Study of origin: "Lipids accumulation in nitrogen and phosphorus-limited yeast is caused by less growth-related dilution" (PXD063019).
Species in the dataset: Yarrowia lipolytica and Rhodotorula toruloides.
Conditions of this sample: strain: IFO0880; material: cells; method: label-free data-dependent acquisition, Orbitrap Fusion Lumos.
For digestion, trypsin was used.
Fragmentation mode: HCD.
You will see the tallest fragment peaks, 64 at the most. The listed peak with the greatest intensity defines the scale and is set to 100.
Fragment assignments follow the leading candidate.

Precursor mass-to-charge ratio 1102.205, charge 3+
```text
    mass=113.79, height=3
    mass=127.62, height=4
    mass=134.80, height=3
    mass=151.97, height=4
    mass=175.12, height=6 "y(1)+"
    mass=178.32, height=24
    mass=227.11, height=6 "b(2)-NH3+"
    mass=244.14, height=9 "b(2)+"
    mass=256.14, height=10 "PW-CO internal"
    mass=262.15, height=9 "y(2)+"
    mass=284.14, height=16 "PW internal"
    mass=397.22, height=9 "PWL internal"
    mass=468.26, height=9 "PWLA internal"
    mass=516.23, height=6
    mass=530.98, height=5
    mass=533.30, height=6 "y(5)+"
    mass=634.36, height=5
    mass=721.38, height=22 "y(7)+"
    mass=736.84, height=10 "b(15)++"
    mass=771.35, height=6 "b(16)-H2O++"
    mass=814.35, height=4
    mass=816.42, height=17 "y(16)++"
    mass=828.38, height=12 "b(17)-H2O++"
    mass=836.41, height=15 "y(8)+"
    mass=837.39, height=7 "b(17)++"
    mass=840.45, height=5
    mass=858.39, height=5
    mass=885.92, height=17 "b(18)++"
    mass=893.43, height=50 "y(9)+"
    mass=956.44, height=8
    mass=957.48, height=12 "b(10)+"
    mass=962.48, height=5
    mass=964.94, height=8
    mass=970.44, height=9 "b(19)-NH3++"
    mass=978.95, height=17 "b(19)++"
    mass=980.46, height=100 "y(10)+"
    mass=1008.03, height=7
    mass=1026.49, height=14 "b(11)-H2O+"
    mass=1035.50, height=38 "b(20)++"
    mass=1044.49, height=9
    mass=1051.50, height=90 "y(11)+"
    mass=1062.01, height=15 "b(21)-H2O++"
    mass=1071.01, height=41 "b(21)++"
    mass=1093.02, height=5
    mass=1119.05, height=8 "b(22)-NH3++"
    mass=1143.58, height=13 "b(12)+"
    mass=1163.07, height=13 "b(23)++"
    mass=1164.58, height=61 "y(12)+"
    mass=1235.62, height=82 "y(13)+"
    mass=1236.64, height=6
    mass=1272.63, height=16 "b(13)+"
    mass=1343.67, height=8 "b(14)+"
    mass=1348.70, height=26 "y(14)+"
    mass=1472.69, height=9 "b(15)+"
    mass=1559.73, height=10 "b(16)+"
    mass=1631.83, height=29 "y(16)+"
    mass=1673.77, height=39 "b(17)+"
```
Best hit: SRPSLSNSGASVEAESNPWLALASGDSTSALSR
Certainty: 99%
Formula: C137H222N42O53
Matched intensity: 88%
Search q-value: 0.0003
Stretches of unproven order: S1-R2, P3-A10, S11-V12, S27-T28, S29-L31